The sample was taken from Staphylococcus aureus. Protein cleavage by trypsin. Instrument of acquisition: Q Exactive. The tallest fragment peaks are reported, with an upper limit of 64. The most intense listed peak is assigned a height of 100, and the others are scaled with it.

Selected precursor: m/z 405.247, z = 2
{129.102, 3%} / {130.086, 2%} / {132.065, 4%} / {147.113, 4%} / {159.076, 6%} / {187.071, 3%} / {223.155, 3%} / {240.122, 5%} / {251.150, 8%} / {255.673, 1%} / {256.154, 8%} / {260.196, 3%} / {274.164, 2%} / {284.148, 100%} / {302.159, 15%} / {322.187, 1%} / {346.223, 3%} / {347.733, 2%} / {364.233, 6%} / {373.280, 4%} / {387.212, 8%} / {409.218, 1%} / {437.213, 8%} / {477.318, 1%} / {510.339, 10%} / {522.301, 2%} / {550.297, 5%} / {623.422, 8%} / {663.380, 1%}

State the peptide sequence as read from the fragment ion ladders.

The precursor ion (m/z 405.247, charge 2+) has a neutral mass of 808.479 Da.

Stepping through the y ions from the C-terminus, beginning from water plus a proton (19.018):
y1 147.113: +128.095 = K
y2 260.196: +113.083 = L/I
y3 373.280: +113.084 = L/I
y4 510.339: +137.059 = H
y5 623.422: +113.083 = L/I
Gap from the last y ion to MH+: 186.06 = possibly W, or A + D, or E + G (order not shown)

Take a proton (1.007) as the start and read the b series from the N-terminus:
b ion 187.071: +186.064 = possibly W, or A + D, or E + G (order not shown)
b ion 437.213: +250.142 = possibly H + L/I (order not shown)
b ion 550.297: +113.084 = L/I
b ion 663.380: +113.083 = L/I
Last b -> MH+ - H2O (whole peptide): 128.10 = K

Combined: {186.064}LHLLK. These steps give only the mass of each gap. Each L may be isoleucine.

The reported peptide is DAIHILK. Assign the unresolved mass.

Gap 186.064 -> DA (186.064)
Whole peptide: calculated 808.481 Da, measured 808.479.

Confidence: high, 99%
Interpreted peaks:
129.102  y1-H2O
130.086  y1-NH3
147.113  y1
159.076  a2
187.071  b2
255.673  y4 2+
260.196  y2
322.187  int(AIH)
347.733  y6 2+
364.233  int(IHI)
373.280  y3
409.218  a4
437.213  b4
477.318  int(IHIL)
510.339  y4
522.301  a5
550.297  b5
623.422  y5
663.380  b6